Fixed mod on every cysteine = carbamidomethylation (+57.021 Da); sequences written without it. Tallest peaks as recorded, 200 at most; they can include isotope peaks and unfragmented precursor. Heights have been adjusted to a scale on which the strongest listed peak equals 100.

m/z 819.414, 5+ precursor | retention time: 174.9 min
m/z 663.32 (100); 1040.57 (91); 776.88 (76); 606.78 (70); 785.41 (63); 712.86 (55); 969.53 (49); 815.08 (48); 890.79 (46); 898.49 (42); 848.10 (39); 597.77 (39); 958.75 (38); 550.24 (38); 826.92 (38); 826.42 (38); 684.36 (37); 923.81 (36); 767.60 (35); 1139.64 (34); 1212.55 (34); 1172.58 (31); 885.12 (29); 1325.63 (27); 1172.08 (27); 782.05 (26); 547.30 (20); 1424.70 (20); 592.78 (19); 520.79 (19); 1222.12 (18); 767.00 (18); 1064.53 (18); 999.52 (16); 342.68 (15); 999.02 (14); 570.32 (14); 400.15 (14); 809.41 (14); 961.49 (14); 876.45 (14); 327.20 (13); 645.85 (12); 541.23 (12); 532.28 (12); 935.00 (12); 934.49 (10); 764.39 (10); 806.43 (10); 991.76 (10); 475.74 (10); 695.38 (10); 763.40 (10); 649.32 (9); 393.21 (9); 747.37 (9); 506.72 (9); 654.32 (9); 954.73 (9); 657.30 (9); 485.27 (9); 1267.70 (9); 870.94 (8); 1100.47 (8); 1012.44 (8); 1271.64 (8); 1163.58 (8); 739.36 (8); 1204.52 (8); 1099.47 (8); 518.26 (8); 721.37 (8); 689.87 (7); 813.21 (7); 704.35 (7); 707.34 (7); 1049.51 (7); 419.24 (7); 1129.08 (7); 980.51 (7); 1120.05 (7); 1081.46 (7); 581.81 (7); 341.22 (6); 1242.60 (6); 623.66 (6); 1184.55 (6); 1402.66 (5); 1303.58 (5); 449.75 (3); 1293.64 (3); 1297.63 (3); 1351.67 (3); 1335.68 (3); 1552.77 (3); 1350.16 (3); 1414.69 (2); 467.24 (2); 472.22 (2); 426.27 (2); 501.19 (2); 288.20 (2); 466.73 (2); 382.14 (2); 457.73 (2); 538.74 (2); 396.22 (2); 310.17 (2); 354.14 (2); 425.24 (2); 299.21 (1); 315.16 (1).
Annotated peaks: y2 (288.20), internal VSQ (315.16), internal VQV (327.20), internal LVQ (341.22), y5++ (342.68), b3-H2O (382.14), y6++ (393.21), b3 (400.15), y3 (419.24), internal VQVV (426.27), y7++ (449.75), internal TNQQ (472.22), y8++ (485.27), b4 (501.19), b8++ (506.72), b13+++ (518.26), y9++ (520.79), b9-H2O++ (541.23), y4 (547.30), b9++ (550.24), y10++ (570.32), b10-H2O++ (597.77), b10++ (606.78), b11-H2O++ (654.32), b5 (657.30), b11++ (663.32), y5 (684.36), y12-NH3++ (689.87), b12++ (712.86), y33^5 (767.00), b13++ (776.88), y6 (785.41), b14++ (826.42), b14++ iso1 (826.92), y7 (898.49), y16++ (934.49), y16++ iso1 (935.00), y8 (969.53), y17++ (999.02), y17++ iso1 (999.52), b8 (1012.44), y9 (1040.57), y18++ (1064.53), b9-H2O (1081.46), b9 (1099.47), b9 iso1 (1100.47), y19-NH3++ (1120.05), y10 (1139.64), y20++ (1172.08), y20++ iso1 (1172.58), a10 (1184.55), b10 (1212.55), y11 (1267.70), b11 (1325.63), b12 (1424.70), b13 (1552.77)
Shortlist:
#1 MMHTRPEESLLVQVVSQMEKETNQQVAALTHQMIR | high
Chemical formula: C172H290N52O55S4; Monoisotopic mass: 4092.0377 Da; Bonds covered: 25 of 34; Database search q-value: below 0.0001; Precursor neutral mass: 4092.034 Da; Order not shown by the fragments: P6-E8, S16-Q17, K20-Q24, I34-R35

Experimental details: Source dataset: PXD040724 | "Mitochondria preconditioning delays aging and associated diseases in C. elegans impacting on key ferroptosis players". Source species: Caenorhabditis elegans. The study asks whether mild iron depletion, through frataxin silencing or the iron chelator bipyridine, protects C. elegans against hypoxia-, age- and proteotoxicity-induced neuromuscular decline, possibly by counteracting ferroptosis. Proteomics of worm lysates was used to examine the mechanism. Digestion of the proteins employed trypsin. For these measurements the instrument was Q Exactive.